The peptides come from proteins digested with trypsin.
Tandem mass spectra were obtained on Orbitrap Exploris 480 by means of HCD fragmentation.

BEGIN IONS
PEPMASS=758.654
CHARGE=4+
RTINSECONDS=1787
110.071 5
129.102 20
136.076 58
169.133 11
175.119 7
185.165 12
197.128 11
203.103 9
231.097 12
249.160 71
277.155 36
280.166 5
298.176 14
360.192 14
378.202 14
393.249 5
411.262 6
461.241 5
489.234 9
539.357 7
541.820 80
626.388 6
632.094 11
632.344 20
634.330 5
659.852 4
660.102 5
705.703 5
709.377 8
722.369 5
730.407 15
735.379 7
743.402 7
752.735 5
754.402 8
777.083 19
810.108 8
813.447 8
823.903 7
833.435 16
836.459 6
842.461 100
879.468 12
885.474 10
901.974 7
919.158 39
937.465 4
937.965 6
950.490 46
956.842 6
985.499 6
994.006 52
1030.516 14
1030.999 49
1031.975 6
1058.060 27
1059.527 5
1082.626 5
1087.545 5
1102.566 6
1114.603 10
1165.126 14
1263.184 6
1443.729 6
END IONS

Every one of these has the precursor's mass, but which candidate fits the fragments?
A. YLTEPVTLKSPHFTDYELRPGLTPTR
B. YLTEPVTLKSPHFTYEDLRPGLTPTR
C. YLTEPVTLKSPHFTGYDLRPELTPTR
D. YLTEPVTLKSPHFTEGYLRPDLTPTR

Answer C: YLTEPVTLKSPHFTGYDLRPELTPTR. b and y ions matched: 20 for A, 20 for B, 23 for C and 20 for D.

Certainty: very high, 99%
Identified fragments:
175.119,y1
813.447,y7
1082.626,y9
541.820,y9^2+
709.377,y12^2+
833.435,y14^2+
901.974,y15^2+
950.490,y16^2+
994.006,y17^2+
1058.060,y18^2+
705.703,y18^3+
1114.603,y19^2+
743.402,y19^3+
1165.126,y20^2+
777.083,y20^3+
810.108,y21^3+
1263.184,y22^2+
842.461,y22^3+
885.474,y23^3+
919.158,y24^3+
956.842,y25^3+
277.155,b2
378.202,b3
985.499,y17-NH3^2+
360.192,b3-H2O
489.234,b4-H2O
249.160,a2
754.402,precursor-NH3^4+
169.133,int. PV-CO
197.128,int. PV
203.103,int. TE-CO
231.097,int. TE
280.166,int. PVT-H2O
298.176,int. PVT
411.262,int. PVTL
539.357,int. PVTLK
626.388,int. PVTLKS
110.071,imm(H)
136.076,imm(Y)